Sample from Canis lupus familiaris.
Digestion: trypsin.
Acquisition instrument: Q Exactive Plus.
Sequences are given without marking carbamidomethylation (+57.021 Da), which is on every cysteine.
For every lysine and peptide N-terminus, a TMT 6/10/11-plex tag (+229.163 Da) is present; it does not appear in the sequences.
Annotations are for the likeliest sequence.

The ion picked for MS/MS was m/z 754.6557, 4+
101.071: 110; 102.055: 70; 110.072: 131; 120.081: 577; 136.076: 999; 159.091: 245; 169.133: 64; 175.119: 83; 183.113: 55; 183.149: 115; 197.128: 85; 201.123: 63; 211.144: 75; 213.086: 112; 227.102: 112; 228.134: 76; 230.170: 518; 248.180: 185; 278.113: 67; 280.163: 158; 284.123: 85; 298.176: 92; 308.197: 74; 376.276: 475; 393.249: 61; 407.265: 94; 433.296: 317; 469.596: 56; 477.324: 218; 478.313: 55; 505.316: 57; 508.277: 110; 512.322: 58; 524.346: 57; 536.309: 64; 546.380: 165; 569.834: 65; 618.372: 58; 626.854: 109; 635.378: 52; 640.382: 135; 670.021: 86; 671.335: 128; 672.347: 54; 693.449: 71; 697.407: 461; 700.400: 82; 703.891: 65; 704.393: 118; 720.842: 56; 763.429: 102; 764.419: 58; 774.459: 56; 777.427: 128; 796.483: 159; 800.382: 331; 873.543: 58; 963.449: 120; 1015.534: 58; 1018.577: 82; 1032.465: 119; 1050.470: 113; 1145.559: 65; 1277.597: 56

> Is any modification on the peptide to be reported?
No, there is none to report.

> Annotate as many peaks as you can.
ion	m/z
y(1)	376.276
y(2)	477.324
y(3)	640.382
y(4)	697.407
y(5)	796.483
b(2)	508.277
b(3)	671.335
b(4)	800.382
b(5)	963.449
b(6)	1050.470
b(8)	1277.597
y(17)-NH3++	1018.577
b(6)-H2O	1032.465
b(7)-H2O	1145.559
int. SI-H2O	183.113
int. PL-CO	183.149
int. SI	201.123
int. PL	211.144
int. IN	228.134
int. NY	278.113
int. PLS-H2O	280.163
int. PLS	298.176
int. PLSLL	524.346
immonium Q	101.071
immonium E	102.055
immonium F	120.081
immonium Y	136.076
intact tag	230.170

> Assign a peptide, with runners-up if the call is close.
FMYEYSINYGQAPLSLLVGYTK
Est. probability: 99%
Competing matches: none close

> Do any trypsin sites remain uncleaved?
It has none.

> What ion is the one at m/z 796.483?
The ion y(5) gives the peak at m/z 796.483; it corresponds to the last 5 residues (VGYTK), charge 1+.